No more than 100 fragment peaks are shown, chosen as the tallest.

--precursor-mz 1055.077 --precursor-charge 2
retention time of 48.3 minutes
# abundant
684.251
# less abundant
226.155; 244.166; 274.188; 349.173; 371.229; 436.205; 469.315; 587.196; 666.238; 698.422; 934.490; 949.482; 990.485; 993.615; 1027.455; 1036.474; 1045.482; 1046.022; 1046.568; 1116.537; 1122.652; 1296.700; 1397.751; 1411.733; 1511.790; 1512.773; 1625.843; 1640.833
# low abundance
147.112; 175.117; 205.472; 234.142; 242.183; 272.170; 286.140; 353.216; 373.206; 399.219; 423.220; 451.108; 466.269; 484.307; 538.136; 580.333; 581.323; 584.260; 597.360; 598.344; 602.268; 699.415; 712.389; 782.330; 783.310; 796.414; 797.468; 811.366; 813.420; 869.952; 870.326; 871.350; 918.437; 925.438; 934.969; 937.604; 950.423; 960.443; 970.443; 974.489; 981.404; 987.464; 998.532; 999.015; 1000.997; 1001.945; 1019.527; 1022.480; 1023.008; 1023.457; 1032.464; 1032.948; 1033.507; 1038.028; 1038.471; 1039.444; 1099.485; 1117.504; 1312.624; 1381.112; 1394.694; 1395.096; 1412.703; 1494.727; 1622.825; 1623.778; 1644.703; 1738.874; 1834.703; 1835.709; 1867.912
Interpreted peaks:
y9: 993.615
precursor-NH3(2+): 1046.568
y2-H2O: 226.155
y4: 469.315
y11: 1296.700
y12: 1397.751
b14: 1640.833
y14: 1625.843
y13: 1511.790
b9: 1116.537
y2: 244.166
y6: 698.422
b13: 1512.773
y16(2+): 934.490
y10: 1122.652
b3: 371.229
b12: 1411.733
y17(2+): 998.532
b3-H2O: 353.216
b6: 712.389
y14(2+): 813.420
b14-NH3: 1623.778
b4: 484.307
b2: 242.183
y15(2+): 869.952
b7-NH3: 796.414
b14-H2O: 1622.825
y1: 147.112
b5-NH3: 581.323
b12-NH3: 1394.694
Interpretation: IKELNNTC[Propionamide]EPVVTQPKPK, probable
Modifications: propionamide on C8 | Monoisotopic mass: 2108.1300 Da | Cleavages seen: 14 of 17 | Source protein: Heat shock protein 105 kDa (HSPH1, Q92598) | Protein positions: 789-806 | Species: Homo sapiens | Order not fixed by the main ion series: P10-V12, P15-K16

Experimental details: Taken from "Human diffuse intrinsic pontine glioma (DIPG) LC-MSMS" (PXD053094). The sample material stems from Homo sapiens. Sample details: material: anti-Flag immunoprecipitate from whole-cell lysate; extract: Flag affinity pull-down, SDS-PAGE gel bands. The protease here was trypsin. For these measurements the instrument was Q Exactive HF and fragmentation was done by HCD.